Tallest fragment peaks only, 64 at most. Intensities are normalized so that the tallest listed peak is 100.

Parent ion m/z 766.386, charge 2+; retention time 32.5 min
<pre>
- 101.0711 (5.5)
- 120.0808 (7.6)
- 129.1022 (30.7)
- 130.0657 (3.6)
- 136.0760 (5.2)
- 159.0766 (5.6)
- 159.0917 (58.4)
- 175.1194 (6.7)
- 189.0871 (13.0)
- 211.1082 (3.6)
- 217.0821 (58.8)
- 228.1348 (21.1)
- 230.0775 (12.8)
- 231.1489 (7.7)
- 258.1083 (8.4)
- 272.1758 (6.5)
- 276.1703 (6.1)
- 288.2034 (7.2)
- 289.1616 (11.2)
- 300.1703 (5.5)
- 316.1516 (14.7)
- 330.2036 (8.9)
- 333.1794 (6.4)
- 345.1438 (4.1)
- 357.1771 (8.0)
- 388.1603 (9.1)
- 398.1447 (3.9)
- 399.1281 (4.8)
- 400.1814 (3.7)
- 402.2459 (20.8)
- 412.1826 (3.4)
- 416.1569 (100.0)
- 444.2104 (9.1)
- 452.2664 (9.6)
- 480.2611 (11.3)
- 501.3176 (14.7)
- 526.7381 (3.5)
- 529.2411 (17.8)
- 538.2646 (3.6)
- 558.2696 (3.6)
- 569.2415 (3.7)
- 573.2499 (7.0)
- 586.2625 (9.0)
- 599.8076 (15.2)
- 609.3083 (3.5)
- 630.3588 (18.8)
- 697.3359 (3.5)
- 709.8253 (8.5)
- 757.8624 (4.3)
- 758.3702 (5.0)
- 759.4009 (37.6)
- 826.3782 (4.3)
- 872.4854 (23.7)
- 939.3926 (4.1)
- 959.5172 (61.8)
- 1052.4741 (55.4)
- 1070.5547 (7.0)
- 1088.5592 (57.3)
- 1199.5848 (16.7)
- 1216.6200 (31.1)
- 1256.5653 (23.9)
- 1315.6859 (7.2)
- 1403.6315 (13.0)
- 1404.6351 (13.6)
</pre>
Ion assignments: [(175.12, "y(1)"), (289.16, "y(2)"), (402.25, "y(3)"), (501.32, "y(4)"), (630.36, "y(5)"), (759.40, "y(6)"), (872.49, "y(7)"), (959.52, "y(8)"), (480.26, "y(8)^2"), (1088.56, "y(9)"), (1216.62, "y(10)"), (1315.69, "y(11)"), (217.08, "b(2)"), (316.15, "b(3)"), (444.21, "b(4)"), (573.25, "b(5)"), (1070.55, "y(9)-H2O"), (1199.58, "y(10)-NH3"), (599.81, "y(10)-H2O^2"), (189.09, "a(2)"), (228.13, "internal-VQ"), (258.11, "internal-QE"), (345.14, "internal-QES"), (357.18, "internal-EVQ"), (101.07, "imm. Q")]
ID: SEVQESLEEVLNR [99%]
Matched intensity: 50%; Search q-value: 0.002; Protein match: Amino acid/amide ABC transporter ATP-binding protein 2, HAAT family (SAMN02745219_00933, A0A1M6DIN8); Neutral mass: 1530.757 Da; Residues the ladder does not order: S1-E2

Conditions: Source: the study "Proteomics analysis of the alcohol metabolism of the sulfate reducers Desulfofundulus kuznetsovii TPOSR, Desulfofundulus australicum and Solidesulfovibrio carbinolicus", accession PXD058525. Sample details: organism: Desulfofundulus kuznetsovii; strain: TPOSR; material: cells; genotype: wild type; treatment: electron donor: lactate (control); dose: 20 mM; time: mid-exponential phase; setting: 55 °C. Proteins were digested with trypsin. Fragment spectra were generated by HCD and measured on Orbitrap Exploris 480.